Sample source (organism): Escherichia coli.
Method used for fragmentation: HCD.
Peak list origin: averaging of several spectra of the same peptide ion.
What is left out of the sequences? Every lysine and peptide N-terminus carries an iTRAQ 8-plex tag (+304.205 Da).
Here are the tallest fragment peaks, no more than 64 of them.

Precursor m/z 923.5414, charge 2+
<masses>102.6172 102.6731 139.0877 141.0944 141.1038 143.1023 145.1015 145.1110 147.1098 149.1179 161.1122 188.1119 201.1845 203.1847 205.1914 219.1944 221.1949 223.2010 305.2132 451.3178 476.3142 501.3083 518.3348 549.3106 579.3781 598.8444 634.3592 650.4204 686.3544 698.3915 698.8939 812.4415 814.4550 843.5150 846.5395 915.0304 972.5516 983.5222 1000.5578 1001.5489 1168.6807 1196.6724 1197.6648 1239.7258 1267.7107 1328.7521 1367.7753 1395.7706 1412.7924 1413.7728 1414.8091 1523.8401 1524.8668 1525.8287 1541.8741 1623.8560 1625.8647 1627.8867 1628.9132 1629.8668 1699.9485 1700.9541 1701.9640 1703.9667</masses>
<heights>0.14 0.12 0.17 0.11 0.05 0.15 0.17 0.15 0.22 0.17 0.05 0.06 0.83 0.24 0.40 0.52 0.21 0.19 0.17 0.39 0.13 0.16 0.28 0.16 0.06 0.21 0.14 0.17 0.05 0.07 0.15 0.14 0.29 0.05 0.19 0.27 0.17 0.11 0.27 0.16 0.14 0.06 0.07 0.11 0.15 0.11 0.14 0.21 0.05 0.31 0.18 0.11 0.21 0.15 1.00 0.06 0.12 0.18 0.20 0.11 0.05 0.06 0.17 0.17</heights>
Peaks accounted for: whole tag 305.2132, y1 451.3178, b2-NH3 501.3083, b2 518.3348, b8²⁺ 549.3106, y2 579.3781, b9²⁺ 598.8444, b10²⁺ 634.3592, y3 650.4204, b11²⁺ 698.3915, y5 846.5395, parent-NH3²⁺ 915.0304, a7 972.5516, b7-NH3 983.5222, b7 1000.5578, b7+i 1001.5489, a9 1168.6807, b9 1196.6724, b9+i 1197.6648, a10 1239.7258, b10 1267.7107, y10 1328.7521, a11 1367.7753, b11 1395.7706
Proposed sequence: GRPGQAEPVAQK, 0.99
Formula: C66[13C]14H136N24[15N]2O23
Calculated monoisotopic mass: 1845.0682 Da
Explained intensity: 33%
Protein match: HTH-type transcriptional repressor AllR (allR, P0ACN4)
Protein positions: 8-19
Taxon: Escherichia coli
Residues the ladder does not order: G1-R2, P3-E7